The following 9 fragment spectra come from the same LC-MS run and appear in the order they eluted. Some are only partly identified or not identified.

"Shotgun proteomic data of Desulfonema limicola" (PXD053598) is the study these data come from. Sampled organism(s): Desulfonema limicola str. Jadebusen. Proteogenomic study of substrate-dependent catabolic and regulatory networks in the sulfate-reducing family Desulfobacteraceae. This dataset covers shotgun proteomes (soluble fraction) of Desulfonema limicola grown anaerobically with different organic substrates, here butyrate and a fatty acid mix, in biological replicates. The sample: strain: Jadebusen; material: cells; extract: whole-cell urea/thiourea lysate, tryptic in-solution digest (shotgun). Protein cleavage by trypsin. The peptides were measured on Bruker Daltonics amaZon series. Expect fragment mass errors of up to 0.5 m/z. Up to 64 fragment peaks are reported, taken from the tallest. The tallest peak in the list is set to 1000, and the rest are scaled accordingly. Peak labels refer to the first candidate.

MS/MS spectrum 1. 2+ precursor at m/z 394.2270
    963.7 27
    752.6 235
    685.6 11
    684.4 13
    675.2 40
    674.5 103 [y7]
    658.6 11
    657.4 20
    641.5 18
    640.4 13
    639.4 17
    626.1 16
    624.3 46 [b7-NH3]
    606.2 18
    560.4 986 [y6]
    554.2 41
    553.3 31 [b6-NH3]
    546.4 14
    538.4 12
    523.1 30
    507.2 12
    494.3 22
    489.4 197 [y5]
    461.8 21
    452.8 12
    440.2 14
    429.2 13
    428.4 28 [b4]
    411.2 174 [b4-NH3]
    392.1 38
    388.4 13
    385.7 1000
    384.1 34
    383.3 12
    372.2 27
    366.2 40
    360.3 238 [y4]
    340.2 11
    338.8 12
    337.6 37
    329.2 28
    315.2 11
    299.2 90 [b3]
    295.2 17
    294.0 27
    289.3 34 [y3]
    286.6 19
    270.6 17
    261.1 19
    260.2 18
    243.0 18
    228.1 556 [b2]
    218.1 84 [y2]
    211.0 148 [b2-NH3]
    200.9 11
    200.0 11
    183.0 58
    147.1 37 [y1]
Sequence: LNAEAAAK
Conf.: very strong, 98%
Precursor error: +20.1 ppm; Explained intensity: 57%; Bond coverage: 7 of 7; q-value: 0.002

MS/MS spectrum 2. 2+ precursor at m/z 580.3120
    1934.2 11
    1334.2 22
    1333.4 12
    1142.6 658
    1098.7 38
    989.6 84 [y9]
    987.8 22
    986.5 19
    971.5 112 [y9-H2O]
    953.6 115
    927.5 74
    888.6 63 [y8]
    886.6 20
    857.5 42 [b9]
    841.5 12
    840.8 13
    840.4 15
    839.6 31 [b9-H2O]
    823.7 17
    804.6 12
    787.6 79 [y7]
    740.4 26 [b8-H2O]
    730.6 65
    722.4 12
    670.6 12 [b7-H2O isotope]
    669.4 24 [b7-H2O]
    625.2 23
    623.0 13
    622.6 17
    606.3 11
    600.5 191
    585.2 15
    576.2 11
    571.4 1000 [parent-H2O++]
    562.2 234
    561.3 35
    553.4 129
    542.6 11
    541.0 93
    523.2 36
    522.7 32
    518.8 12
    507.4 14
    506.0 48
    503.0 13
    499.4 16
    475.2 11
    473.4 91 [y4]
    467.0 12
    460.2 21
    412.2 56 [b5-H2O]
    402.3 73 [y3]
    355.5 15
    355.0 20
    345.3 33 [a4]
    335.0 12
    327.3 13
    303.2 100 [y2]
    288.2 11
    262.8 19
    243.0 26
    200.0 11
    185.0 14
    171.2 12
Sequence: LGTTGEQAVQR
Conf.: very strong, 99%
Precursor error: +8.7 ppm; Explained intensity: 44%; Bond coverage: 6 of 10; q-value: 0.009

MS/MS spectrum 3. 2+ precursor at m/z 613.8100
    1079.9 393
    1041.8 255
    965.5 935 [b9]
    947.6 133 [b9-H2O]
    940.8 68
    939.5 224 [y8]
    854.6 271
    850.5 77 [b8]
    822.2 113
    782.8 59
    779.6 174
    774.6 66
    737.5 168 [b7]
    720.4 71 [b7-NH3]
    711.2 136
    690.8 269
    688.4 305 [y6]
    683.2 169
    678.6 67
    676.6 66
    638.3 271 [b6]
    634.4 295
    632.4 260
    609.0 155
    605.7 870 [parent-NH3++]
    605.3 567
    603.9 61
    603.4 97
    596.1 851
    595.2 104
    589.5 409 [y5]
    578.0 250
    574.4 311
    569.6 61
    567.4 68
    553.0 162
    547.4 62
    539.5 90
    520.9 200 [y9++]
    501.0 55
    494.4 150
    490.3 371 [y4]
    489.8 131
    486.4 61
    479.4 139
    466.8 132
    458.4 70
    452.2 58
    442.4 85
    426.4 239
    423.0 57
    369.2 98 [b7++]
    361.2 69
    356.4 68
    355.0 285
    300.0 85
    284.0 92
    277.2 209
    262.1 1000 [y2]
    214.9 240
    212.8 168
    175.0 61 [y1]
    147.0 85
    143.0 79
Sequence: GETHNVVLDSR
Conf.: strong, 95%
Precursor error: +0.3 ppm; Explained intensity: 39%; Bond coverage: 8 of 10; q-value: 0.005

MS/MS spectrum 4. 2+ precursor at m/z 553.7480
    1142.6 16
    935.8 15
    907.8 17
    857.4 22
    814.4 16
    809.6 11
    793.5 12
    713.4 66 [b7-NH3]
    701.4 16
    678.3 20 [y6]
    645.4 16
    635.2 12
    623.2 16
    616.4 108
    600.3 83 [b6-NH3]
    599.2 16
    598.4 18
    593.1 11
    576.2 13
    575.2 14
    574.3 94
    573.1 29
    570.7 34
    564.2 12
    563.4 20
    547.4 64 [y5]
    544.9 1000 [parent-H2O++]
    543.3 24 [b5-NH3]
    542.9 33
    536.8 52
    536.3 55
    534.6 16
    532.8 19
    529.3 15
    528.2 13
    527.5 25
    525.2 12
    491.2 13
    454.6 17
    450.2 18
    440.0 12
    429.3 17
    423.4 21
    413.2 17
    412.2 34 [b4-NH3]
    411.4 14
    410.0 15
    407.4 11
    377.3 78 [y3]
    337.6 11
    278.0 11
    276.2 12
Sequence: QANDMGLTEK
Conf.: strong, 95%
Precursor error: -23.4 ppm; Explained intensity: 59%; Bond coverage: 3 of 9; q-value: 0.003

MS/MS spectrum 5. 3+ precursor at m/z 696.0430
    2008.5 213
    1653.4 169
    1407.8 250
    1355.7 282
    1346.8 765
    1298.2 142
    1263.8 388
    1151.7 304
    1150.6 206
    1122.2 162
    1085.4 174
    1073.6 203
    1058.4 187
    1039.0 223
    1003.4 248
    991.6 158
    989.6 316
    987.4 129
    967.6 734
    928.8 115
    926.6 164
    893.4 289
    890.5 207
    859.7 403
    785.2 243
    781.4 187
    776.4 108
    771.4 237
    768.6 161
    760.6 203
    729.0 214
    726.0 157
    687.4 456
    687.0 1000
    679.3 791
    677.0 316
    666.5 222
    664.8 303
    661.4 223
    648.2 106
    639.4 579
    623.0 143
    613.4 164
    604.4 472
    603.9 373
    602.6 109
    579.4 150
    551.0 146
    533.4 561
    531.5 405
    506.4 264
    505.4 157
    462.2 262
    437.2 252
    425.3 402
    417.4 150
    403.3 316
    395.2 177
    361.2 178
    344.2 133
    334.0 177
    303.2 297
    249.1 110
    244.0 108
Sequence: no peptide assigned

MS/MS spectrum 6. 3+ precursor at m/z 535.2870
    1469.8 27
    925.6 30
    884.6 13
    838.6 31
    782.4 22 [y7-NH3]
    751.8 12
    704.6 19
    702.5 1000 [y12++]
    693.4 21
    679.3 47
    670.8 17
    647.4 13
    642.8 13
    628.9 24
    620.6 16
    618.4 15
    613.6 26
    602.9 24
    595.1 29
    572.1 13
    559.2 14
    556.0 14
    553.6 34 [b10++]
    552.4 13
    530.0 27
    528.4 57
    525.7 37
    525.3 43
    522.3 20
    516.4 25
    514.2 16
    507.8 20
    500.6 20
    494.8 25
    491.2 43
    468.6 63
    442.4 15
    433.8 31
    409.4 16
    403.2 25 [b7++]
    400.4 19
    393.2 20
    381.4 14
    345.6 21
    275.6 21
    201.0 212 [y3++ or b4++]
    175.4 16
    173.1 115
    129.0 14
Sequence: AQVTIEYENGVPKR
Conf.: moderate, 75%

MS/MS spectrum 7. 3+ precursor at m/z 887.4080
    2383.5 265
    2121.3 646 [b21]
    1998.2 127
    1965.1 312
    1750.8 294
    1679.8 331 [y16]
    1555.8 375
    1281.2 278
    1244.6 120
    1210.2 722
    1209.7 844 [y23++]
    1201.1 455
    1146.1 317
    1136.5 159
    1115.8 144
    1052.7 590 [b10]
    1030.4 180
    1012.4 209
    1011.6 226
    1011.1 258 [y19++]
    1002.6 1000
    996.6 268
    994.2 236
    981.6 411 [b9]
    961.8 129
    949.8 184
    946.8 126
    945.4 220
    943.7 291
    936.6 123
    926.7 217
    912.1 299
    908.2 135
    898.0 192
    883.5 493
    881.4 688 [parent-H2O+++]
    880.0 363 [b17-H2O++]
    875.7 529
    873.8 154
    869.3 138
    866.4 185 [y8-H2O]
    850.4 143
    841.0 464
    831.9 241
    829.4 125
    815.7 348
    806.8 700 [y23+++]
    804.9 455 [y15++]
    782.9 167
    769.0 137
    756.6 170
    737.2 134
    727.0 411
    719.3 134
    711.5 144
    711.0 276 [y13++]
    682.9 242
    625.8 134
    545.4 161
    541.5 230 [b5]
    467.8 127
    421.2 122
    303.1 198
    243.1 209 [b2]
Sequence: IEQGIVEVLASTGDNHLGGDDFDMK
Conf.: strong, 90%
Precursor error: -15.5 ppm; Explained intensity: 33%; Bond coverage: 7 of 24; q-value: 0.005

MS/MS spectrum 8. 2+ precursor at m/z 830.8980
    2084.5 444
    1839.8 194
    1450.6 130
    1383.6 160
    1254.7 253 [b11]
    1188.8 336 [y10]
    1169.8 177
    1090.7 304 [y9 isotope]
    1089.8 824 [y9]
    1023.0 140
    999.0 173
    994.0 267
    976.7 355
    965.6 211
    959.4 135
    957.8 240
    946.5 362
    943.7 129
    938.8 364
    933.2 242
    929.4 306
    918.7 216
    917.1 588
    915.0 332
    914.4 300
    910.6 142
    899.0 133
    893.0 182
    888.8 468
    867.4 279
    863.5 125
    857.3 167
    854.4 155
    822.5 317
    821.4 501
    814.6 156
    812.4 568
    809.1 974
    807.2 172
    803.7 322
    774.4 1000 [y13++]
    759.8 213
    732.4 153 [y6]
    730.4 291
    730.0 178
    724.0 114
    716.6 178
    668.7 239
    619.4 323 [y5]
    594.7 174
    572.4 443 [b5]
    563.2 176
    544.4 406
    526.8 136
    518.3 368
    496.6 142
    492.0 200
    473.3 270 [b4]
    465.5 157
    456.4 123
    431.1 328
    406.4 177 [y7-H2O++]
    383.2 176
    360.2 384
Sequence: IPFDVPYPLPDEMK
Conf.: very strong, 99%
Precursor error: -24.3 ppm; Explained intensity: 22%; Bond coverage: 6 of 13; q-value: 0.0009

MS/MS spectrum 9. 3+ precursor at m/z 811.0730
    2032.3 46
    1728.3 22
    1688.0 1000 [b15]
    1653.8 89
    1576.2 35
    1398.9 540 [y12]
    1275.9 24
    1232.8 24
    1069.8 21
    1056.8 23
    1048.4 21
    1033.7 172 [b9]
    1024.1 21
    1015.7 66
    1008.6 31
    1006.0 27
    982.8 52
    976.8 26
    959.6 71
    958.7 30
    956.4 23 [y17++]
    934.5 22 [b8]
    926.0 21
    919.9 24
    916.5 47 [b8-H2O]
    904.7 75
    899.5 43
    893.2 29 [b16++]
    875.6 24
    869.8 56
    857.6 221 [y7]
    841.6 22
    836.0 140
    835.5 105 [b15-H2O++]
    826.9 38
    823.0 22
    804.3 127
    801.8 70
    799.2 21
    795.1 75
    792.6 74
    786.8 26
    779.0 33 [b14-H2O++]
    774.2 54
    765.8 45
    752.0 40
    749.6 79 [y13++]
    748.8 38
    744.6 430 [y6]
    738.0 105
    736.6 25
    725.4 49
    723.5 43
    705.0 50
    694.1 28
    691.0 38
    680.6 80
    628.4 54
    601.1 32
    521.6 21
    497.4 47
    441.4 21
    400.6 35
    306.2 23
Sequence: EYIDKGDLVPDDITIPMILDR
Conf.: strong, 90%
Precursor error: -15.6 ppm; Explained intensity: 54%; Bond coverage: 6 of 20; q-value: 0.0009